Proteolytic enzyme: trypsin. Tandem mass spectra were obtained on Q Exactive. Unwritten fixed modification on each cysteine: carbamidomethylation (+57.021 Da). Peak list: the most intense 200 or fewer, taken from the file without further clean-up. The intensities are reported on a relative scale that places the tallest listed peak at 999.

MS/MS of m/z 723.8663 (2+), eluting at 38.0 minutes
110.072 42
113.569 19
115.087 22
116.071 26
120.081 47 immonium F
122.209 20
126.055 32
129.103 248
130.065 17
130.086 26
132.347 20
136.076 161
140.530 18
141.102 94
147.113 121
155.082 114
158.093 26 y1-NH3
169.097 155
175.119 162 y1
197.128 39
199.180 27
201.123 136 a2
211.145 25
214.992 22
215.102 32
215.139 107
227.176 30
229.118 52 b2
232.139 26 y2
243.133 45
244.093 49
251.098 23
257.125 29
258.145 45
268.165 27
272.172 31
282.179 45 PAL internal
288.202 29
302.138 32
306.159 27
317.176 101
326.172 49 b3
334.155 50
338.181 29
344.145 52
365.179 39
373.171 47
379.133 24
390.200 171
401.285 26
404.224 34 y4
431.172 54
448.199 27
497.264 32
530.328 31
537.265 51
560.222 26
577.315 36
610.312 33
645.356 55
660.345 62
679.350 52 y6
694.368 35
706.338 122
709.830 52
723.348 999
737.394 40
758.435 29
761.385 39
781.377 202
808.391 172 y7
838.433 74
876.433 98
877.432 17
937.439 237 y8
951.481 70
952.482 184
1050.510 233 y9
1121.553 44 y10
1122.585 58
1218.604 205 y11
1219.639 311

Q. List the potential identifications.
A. VEPALEEQFATGR
Certainty: confident, 99%
Alternatives: none

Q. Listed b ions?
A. b2 and b3.

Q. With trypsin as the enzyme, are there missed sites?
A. No missed cleavages.

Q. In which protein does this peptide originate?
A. Small ribosomal subunit protein eS8 (RpS8, O76756), residues 158 to 170 (not unique: other genes encoding it, 1).

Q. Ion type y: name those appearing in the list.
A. y1, y2, y4, y6, y7, y8, y9, y10 and y11.